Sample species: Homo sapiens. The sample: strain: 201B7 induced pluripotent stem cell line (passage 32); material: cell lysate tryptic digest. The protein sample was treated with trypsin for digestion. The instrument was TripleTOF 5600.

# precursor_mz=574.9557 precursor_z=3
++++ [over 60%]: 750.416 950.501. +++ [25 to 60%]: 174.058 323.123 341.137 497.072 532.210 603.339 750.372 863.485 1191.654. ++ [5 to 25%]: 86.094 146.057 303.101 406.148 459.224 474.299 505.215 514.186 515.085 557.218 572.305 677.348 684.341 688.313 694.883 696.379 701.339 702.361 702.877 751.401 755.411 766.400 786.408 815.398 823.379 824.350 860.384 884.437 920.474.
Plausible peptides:
1. (ac)-METQLQSIFEEVVK [confident, 99%]
Mods: acetylation on the N-terminus; Calculated monoisotopic mass: 1721.8546 Da; Share of listed intensity explained: 48%; Cleavages seen: 8 of 13; Species: Homo sapiens; Observed mass: 1721.845 Da; Residues whose order the peaks leave open: T3-Q4, L5-Q6, E11-K14
Matched peaks: L/I immonium at 86.094 | b1 at 174.058 | b2 at 303.101 | y4 at 474.299 | b4 at 532.210 | y5 at 603.339 | y12-17^2 at 702.361 | y6 at 750.416 | y13-18^2 at 766.400 | b7 at 860.384 | y7 at 863.485 | y8 at 950.501 | y10 at 1191.654